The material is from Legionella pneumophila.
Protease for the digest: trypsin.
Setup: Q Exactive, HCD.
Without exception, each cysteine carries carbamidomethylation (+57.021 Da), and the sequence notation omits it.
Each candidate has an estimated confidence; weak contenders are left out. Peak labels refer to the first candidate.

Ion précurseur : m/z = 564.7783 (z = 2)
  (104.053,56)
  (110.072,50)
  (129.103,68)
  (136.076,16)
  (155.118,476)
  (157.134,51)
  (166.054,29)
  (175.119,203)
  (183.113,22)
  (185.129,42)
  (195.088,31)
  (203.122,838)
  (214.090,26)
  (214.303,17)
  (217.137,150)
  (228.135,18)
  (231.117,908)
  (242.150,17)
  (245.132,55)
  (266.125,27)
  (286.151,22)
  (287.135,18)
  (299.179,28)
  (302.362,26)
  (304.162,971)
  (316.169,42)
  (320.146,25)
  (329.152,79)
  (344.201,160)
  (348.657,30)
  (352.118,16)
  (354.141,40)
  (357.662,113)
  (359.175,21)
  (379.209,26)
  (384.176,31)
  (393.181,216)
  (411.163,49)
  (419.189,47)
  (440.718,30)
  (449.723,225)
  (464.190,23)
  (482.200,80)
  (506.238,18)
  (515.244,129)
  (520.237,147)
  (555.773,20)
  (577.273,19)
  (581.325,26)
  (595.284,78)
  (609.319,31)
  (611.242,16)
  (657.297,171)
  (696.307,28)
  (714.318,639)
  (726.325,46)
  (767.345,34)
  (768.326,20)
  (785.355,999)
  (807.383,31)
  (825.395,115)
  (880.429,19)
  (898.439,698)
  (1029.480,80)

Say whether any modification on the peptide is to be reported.
None.

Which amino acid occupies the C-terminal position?
R, that is, arginine.

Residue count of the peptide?
10 amino acid residues.

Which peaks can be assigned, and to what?
y1 +R = 175.119, y2 +E = 304.162, y3 +D = 419.189, y4 +T = 520.237, y5 +H = 657.297, y5++ = 329.152, y6 +G = 714.318, y6++ = 357.662, y7 +A = 785.355, y7++ = 393.181, y8 +I = 898.439, y8++ = 449.723, y9 +M = 1029.480, y9++ = 515.244, b2 +VM = 231.117, b3 +I = 344.201, b6 +AGH = 609.319, b8 +TD = 825.395, y2-H2O = 286.151, y2-NH3 = 287.135, y5-H2O++ = 320.146, y6-H2O = 696.307, y6-H2O++ = 348.657, y7-H2O = 767.345, y7-NH3 = 768.326, y7-H2O++ = 384.176, y8-H2O = 880.429, y8-H2O++ = 440.718, y9-H2O++ = 506.238, b8-H2O = 807.383, a2 = 203.122, a6 = 581.325, prec-H2O++ = 555.773, int. IA-CO = 157.134, int. IA = 185.129, int. GH = 195.088, int. MI-CO = 217.137, int. IAG = 242.150, int. MI = 245.132, int. AGH = 266.125, int. MIA = 316.169, int. HTD = 354.141, int. IAGH = 379.209, int. GHTD = 411.163, imm(M) = 104.053, imm(H) = 110.072

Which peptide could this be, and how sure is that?
- VMIAGHTDER (99%)

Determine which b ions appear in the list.
b2, b3, b6 and b8.

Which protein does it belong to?
Peptidoglycan-associated lipoprotein (pal, P26493), residues 102 to 111.